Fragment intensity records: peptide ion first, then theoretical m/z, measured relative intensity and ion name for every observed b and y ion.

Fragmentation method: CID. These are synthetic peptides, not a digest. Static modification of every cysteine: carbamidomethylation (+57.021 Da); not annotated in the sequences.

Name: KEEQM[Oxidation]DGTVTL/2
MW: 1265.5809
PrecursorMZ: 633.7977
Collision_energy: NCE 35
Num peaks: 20
233.150 420 y2
258.145 10 b2
332.218 30 y3
387.187 50 b3
433.266 40 y4
468.192 30 b8^2
490.287 30 y5
515.246 50 b4
517.727 120 b9^2
568.250 999 b10^2
605.314 130 y6
662.281 130 b5
752.349 50 y7
777.308 50 b6
834.330 50 b7
880.408 30 y8
935.378 100 b8
1009.451 20 y9
1034.446 909 b9
1135.494 30 b10

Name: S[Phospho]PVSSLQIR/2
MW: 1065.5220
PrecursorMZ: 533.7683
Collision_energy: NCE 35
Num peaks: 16
175.119 100 y1
265.058 80 b2
288.203 120 y2
308.692 10 y5^2
364.127 440 b3
401.743 90 y7^2
416.262 180 y3
450.269 100 y8^2
451.159 140 b4
529.346 50 y4
616.378 360 y5
651.275 10 b6
703.410 999 y6
779.333 40 b7
802.478 90 y7
892.418 50 b8

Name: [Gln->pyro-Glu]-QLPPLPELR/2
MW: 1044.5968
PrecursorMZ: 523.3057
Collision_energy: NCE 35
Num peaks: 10
288.203 20 y2
322.176 70 b3
411.248 809 y7^2
417.246 20 y3
419.229 120 b4
514.298 999 y4
532.313 200 b5
627.382 10 y5
724.435 70 y6
871.492 10 b8

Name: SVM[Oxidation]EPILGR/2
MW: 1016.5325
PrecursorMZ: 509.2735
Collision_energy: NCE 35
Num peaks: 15
175.119 20 y1
187.108 50 b2
232.140 60 y2
278.184 10 y5^2
334.143 60 b3
345.224 40 y3
416.223 999 y7^2
458.309 20 y4
463.186 110 b4
465.758 30 y8^2
555.361 320 y5
673.323 20 b6
684.404 210 y6
786.407 40 b7
831.439 220 y7

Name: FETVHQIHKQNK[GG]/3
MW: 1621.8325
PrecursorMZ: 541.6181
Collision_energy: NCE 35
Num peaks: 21
261.156 30 y1
277.118 180 b2
375.199 10 y2
378.166 40 b3
384.709 40 y5^2
441.251 20 y6^2
477.234 10 b4
496.751 70 b8^2
505.281 50 y7^2
560.799 10 b9^2
573.810 220 y8^2
614.293 30 b5
623.344 230 y9^2
624.828 30 b10^2
631.352 40 y4
673.868 999 y10^2
681.849 90 b11^2
738.389 190 y11^2
768.411 30 y5
855.436 10 b7
881.495 10 y6

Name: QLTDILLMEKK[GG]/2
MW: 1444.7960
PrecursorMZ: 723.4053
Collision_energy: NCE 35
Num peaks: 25
242.150 30 b2
261.156 420 y1
343.198 20 b3
389.251 220 y2
438.255 10 y6^2
458.225 60 b4
494.797 40 y7^2
518.293 390 y3
552.310 50 y8^2
571.309 120 b5
593.331 50 b10^2
602.834 90 y9^2
649.334 999 y4
659.376 50 y10^2
684.393 170 b6
762.418 759 y5
797.477 150 b7
875.502 669 y6
928.517 90 b8
988.586 160 y7
1057.560 90 b9
1103.613 80 y8
1185.655 260 b10
1204.661 200 y9
1317.745 20 y10